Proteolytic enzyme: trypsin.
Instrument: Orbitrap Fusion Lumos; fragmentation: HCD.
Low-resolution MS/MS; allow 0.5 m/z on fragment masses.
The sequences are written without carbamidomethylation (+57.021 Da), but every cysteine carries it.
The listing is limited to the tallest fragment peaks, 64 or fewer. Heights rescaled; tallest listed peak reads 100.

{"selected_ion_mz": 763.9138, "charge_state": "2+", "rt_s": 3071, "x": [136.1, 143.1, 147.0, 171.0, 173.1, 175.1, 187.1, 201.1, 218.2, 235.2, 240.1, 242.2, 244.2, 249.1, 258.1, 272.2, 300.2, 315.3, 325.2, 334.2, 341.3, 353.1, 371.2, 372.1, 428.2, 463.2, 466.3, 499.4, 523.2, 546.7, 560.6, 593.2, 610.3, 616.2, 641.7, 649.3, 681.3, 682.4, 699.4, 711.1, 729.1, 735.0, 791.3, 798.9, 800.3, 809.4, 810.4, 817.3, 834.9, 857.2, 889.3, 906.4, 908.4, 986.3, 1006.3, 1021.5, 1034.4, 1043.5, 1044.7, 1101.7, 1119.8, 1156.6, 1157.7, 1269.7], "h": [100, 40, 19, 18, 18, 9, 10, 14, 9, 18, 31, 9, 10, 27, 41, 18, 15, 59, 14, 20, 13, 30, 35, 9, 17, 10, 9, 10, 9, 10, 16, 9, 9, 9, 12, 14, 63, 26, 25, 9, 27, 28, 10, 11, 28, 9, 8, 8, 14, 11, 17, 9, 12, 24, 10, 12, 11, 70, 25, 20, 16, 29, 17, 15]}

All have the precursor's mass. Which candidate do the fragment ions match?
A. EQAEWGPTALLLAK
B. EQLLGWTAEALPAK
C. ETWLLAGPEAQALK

EQLLGWTAEALPAK (B). The b and y ion matches total 6 for A, 13 for B and 4 for C.

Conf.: firm
Ion assignments: y1 147.0 | y2 218.2 | y3 315.3 | y4 428.2 | y5 499.4 | y8 800.3 | y9 986.3 | y10 1043.5 | y11 1156.6 | y12 1269.7 | b2 258.1 | b3 371.2 | y2-NH3 201.1 | y6-H2O 610.3 | b2-H2O 240.1 | b3-H2O 353.1 | b4-H2O 466.3 | b5-H2O 523.2 | b3 iso1 372.1 | y10 iso1 1044.7 | y11 iso1 1157.7